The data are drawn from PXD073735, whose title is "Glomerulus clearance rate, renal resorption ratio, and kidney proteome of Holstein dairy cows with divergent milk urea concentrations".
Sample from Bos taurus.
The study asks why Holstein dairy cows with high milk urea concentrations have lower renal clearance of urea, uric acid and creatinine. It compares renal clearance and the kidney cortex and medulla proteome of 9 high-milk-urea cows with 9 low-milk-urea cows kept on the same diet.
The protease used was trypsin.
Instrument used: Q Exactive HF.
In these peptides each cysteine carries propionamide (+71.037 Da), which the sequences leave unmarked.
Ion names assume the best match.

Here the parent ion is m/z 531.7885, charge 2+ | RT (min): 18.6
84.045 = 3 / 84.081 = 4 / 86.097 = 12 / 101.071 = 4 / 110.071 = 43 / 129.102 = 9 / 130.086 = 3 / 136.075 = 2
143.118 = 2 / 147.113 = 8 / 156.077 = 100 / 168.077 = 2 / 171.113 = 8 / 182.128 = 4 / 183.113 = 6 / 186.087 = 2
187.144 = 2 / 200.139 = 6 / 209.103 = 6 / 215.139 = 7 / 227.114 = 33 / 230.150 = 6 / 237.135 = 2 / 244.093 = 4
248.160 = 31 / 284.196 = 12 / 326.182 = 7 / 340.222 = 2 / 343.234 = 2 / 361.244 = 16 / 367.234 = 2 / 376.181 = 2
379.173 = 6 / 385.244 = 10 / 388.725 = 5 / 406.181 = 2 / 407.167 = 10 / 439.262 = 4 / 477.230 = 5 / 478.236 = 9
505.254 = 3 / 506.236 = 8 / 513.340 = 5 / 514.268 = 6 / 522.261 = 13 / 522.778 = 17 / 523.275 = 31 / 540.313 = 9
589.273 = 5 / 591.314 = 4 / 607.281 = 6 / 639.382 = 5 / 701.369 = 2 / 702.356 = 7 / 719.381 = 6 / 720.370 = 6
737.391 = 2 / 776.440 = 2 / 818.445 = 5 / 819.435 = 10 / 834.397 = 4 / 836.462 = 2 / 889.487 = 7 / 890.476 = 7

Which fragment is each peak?
y1 = 156.08, y2 = 227.11, y3 = 326.18, y4 = 439.26, y5 = 540.31, y6 = 639.38, y7 = 776.44, y7++ = 388.73, b2 = 186.09, b7 = 737.39, b8 = 836.46, y2-H2O = 209.10, b2-H2O = 168.08, b4-H2O = 406.18, b4-NH3 = 407.17, b5-H2O = 505.25, b5-NH3 = 506.24, b6-NH3 = 607.28, b7-H2O = 719.38, b7-NH3 = 720.37, b8-H2O = 818.45, b8-NH3 = 819.44, b9-H2O = 889.49, b9-NH3 = 890.48, a1 = 101.07, parent-H2O++ = 522.78, parent-NH3++ = 523.28, int. VA-CO = 143.12, int. VA = 171.11, int. TI-CO = 187.14, int. TI = 215.14, int. HV = 237.14, int. IVA = 284.20, int. TIVA = 385.24, Imm-Q-NH3 = 84.05, Imm-L/I = 86.10, Imm-H = 110.07

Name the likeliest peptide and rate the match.
QGTHVTIVAH (confidence 99%)

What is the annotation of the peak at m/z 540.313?
Assignment for m/z 540.313: y5, i.e. the last 5 residues (TIVAH), charge 1+.

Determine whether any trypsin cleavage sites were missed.
Zero.

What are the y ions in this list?
y1, y2, y3, y4, y5, y6 and y7.

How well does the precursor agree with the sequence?
Theory gives m/z 531.7882; the error is then +0.6 ppm.